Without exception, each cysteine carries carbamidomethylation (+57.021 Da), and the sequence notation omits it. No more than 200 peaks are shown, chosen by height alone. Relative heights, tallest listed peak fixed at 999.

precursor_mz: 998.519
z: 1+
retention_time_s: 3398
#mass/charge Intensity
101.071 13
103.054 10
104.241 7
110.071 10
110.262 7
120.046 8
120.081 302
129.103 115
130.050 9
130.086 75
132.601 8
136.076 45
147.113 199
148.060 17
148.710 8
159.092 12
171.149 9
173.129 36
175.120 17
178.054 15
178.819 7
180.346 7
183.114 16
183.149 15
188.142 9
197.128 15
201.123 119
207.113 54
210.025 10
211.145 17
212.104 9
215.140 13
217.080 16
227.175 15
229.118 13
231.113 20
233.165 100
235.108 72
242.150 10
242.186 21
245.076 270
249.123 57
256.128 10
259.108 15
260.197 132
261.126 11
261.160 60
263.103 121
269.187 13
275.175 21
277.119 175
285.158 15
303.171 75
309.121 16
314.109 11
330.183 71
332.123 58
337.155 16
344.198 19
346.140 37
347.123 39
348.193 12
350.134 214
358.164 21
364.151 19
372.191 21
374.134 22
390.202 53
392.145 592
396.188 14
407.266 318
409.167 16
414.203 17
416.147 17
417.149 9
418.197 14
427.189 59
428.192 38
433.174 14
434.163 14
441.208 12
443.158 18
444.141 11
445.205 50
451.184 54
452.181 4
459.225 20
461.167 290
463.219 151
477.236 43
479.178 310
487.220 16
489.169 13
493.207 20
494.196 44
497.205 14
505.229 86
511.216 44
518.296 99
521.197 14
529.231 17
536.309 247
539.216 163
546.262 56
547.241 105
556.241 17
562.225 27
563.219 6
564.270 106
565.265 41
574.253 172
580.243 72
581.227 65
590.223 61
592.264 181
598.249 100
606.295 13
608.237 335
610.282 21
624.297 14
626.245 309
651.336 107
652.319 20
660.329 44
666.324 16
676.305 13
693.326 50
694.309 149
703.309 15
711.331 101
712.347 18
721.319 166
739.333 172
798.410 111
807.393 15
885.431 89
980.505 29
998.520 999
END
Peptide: ISFDEFIK, probability 99%
Monoisotopic mass: 997.5120 Da; Matched intensity: 57%; Species: Mus musculus; Observed mass: 997.512 Da; Order not fixed by the main ion series: none
Explained peaks:
120.08 imm F
129.10 y1-H2O
147.11 y1
173.13 a2
201.12 b2
242.19 y2-H2O
260.20 y2
332.12 internal SFD-H2O
348.19 b3
350.13 internal SFD
372.19 internal EFI-H2O
374.13 internal FDE-H2O
390.20 internal EFI
392.15 internal FDE
407.27 y3
445.21 b4-H2O
463.22 b4
479.18 internal SFDE
505.23 internal DEFI
518.30 y4-H2O
536.31 y4
539.22 internal FDEF
564.27 a5
574.25 b5-H2O
592.26 b5
651.34 y5
711.33 a6
721.32 b6-H2O
739.33 b6
798.41 y6
885.43 y7
980.51 prec-H2O
998.52 prec

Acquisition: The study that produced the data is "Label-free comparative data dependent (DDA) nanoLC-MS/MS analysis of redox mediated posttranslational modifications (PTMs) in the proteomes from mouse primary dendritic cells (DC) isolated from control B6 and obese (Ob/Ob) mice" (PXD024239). The sample under study is from Mus musculus. The study asks whether obesity and type 2 diabetes-like metabolic conditions increase glycation, glycoxidation and carbonylation of proteins in antigen presenting cells. Dendritic cells were isolated from leptin-deficient Ob/Ob mice and age-matched C57BL/6 controls in biological triplicates, and label-free bottom-up proteomics mapped redox-mediated post-translational modifications. The protein sample was treated with trypsin for digestion. Spectra from Q Exactive HF.